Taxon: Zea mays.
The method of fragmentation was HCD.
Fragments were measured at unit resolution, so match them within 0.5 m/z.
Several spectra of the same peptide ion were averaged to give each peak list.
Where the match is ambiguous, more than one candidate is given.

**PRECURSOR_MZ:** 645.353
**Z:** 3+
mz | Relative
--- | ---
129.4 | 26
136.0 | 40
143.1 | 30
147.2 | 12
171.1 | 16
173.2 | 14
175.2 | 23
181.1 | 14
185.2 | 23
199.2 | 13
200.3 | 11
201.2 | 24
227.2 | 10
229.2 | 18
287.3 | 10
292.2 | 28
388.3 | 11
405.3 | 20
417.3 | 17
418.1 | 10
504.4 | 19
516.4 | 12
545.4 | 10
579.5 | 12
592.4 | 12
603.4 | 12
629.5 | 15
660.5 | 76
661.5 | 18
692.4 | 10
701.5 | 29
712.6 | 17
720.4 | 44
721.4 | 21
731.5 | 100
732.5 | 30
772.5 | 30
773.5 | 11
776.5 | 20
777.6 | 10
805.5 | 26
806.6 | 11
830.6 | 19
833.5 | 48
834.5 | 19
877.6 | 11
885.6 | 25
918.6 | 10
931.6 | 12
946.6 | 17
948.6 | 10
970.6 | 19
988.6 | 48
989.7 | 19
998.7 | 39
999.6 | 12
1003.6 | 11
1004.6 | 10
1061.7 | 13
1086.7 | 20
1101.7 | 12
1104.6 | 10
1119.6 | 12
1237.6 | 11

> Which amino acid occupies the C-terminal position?
Arginine, R.

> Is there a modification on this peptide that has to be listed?
No, nothing to report.

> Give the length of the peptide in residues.
19 residues in total.

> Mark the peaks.
175.2 y1 +R
405.3 y3 +TE
504.4 y4 +V
603.4 y5 +V
660.5 y6 +G
731.5 y7 +A
830.6 y8 +V
931.6 y9 +T
988.6 y10 +G
1101.7 y11 +L
592.4 b6
720.4 b7 +Q
833.5 b8 +L
946.6 b9 +L
1003.6 b10 +G
1104.6 b11 +T
388.3 y3-NH3
970.6 y10-H2O
1086.7 b11-H2O
692.4 a7
805.5 a8
417.3 b4-NH3 or b8++
136.0 imm Y
661.5 y6 isotope
721.4 b7 isotope
732.5 y7 isotope
834.5 b8 isotope
989.7 y10 isotope

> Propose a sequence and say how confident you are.
GRYGSAQLLGTVAGVVTER
Probability correct: 99%
Alternative assignments: none in contention

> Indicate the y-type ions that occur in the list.
y1, y3, y4, y5, y6, y7, y8, y9, y10 and y11.